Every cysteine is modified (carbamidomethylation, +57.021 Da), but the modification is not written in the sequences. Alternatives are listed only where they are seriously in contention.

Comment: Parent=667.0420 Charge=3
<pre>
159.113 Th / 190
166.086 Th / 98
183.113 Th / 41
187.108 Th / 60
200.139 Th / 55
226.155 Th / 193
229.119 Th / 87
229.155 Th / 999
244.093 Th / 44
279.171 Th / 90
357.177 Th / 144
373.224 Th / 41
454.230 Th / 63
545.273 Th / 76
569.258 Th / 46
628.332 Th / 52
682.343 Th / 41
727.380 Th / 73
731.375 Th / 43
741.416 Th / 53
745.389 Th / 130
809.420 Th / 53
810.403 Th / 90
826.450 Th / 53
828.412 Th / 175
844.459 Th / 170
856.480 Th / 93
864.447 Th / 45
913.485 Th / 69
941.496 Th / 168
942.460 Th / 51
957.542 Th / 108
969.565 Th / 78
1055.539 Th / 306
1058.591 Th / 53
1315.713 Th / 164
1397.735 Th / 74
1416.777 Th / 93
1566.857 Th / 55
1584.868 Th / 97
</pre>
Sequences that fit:
1. SVPKFGDISVITKETPAPL - highly likely
Modified residues: none | Formula: C92H151N21O28 | Monoisotopic mass: 1998.1037 Da | Error: +0.2 ppm | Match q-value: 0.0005 | From protein: Nuclear pore complex protein npp-16 (npp-16, Q7K6X4) | Organism: Caenorhabditis elegans | Neutral mass: 1998.104 Da | Cleavage: one end was not made by the enzyme | Order not shown by the fragments: S1-V2, P3-D7, S9-V10, T12-A17, P18-L19
Fragment matches: y2 at 229.155, y8 at 856.480, y9 at 969.565, b2 at 187.108, b7 at 731.375, b8 at 844.459, b8-H2O at 826.450, b9-H2O at 913.485, b15-H2O at 1584.868, a2 at 159.113, internal PK at 226.155, internal DI at 229.119, internal PKF at 373.224, internal PKFGD at 545.273

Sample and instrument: The sample was taken from Caenorhabditis elegans. Sample conditions: strain: syp-4::ha(ie29); gfp::cosa-1(meIs8); genotype: HA-tagged SYP-4, GFP-tagged COSA-1; material: meiotic nuclei from germline; time: young adult (48 hours after L1); medium: peptone-enriched nematode growth medium with E. coli OP50; treatment: bait: anti-HA antibody (SYP-4::HA); extract: anti-HA immunoprecipitation, in-gel digestion. The sample was digested using chymotrypsin.